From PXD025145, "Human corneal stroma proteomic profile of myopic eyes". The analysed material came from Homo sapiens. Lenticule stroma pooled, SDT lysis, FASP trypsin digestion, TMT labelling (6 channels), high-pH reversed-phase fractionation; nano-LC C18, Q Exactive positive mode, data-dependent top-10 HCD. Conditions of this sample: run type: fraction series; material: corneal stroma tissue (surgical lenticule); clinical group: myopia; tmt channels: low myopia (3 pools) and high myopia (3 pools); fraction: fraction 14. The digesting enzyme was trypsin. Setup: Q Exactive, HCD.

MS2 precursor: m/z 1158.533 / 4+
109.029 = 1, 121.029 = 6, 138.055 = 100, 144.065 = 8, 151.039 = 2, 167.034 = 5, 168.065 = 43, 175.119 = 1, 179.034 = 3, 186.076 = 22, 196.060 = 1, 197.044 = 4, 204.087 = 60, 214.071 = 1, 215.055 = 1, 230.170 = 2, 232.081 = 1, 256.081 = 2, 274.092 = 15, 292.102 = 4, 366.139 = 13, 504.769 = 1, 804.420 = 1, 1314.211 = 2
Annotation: -
Ranked matches: no confident match
Precursor neutral mass: 4630.103 Da